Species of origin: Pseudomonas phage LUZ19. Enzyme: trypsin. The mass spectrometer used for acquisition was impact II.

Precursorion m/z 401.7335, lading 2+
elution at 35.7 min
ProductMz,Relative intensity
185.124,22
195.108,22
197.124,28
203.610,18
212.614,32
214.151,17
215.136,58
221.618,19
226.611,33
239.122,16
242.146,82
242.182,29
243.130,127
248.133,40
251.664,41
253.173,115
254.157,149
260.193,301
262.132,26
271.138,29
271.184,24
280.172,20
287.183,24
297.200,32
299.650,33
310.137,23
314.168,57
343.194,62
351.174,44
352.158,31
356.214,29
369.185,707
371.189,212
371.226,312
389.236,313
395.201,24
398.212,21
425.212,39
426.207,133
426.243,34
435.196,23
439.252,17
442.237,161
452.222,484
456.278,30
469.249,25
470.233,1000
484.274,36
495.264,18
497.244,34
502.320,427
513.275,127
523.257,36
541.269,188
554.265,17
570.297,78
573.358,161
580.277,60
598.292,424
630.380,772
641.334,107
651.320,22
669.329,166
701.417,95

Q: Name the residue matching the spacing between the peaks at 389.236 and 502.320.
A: Taking the difference yields 113.084, in agreement with leucine or isoleucine (L/I), residue mass 113.084.

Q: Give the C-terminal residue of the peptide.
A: Lysine (K)

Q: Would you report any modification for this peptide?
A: No modification to report.

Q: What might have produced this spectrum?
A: TAGAIELK
Conf.: 0.99

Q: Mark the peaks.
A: 251.664: y4(2+), 260.193: y2, 287.183: y5(2+), 314.168: int AIE, 356.214: int IEL, 371.189: int GAIE, 371.226: y3-H2O, 389.236: y3, 502.320: y4, 573.358: y5, 630.380: y6, 701.417: y7

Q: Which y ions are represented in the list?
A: y2, y3, y4, y5, y6 and y7.

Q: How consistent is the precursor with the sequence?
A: The expected m/z is 401.7371, making the error -8.9 ppm.

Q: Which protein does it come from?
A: Major capsid protein (gp32, A9J7B7), residues 319 to 326.